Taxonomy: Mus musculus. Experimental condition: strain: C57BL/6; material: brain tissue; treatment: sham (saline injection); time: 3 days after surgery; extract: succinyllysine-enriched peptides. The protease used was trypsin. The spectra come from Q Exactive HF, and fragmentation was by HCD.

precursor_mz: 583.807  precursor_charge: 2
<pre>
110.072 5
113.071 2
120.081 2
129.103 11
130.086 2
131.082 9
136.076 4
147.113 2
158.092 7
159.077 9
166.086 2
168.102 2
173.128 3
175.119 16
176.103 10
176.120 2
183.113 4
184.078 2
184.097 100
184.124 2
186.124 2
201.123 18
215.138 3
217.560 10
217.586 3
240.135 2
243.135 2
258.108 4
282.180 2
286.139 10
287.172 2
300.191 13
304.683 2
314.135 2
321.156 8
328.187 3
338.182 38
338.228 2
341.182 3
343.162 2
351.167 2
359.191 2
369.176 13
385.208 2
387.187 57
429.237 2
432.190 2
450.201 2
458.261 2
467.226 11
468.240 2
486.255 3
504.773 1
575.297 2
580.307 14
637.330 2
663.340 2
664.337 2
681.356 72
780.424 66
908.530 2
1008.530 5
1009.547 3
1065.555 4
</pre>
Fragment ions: 175.119 is y1 +R, 338.182 is y2 +Y, 467.226 is y3 +E, 580.307 is y4 +L, 681.356 is y5 +T, 341.182 is y5^2+, 780.424 is y6 +V, 1008.530 is y7 +K(succ), 504.773 is y7^2+, 1065.555 is y8 +G, 159.077 is b2 +TG, 387.187 is b3 +K(succ), 486.255 is b4 +V, 158.092 is y1-17, 321.156 is y2-17, 450.201 is y3-17, 663.340 is y5-18, 664.337 is y5-17, 369.176 is b3-18, 468.240 is b4-18, 131.082 is a2, 359.191 is a3, 458.261 is a4, 575.297 is parent-17^2+, 173.128 is int(VT-28), 183.113 is int(VT-18), 201.123 is int(VT), 215.138 is int(TL), 243.135 is int(LE), 286.139 is int(GK(succ)), 300.191 is int(K(succ)V-28), 328.187 is int(K(succ)V), 385.208 is int(GK(succ)V), 429.237 is int(K(succ)VT), 136.076 is imm. Y, 176.120 is y1 M+1
Putative peptide: TGK(succ)VTLEYR
Match probability: 0.90
Chemical formula: C51H83N13O18 | Theoretical neutral mass: 1165.5979 Da | Bond coverage: 8 of 8 | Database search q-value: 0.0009 | Organism: Mus musculus